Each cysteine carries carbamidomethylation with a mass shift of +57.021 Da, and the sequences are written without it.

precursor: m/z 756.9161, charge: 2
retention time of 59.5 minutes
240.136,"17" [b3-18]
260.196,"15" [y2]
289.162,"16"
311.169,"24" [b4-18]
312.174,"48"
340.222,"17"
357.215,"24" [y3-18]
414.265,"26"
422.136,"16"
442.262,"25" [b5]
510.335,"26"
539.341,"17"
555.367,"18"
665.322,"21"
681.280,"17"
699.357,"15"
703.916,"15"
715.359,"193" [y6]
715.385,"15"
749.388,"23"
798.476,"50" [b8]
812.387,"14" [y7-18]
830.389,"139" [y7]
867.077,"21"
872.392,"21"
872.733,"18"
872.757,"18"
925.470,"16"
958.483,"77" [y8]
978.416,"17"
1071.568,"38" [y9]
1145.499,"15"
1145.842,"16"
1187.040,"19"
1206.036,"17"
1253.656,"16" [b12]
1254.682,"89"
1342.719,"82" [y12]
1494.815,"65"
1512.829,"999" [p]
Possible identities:
- GLSALLKDPENDIK	90%
PTMs: none; Elemental formula: C66H113N17O23; Error: -1.2 ppm; Protein: Chromosome partitioning protein, ParB family (SAMN05444388_103186, A0A1M7DPR8); Protein's organism: Flavobacterium johnsoniae; Residues the ladder does not order: G1-L2, S3-L5, P9-D12, I13-K14

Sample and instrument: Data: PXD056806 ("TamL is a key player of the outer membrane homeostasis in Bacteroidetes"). Material from Flavobacterium johnsoniae was analysed. Conditions of this sample: medium: CYE medium. Digestion protease: trypsin. Mass spectrometer used: timsTOF Pro.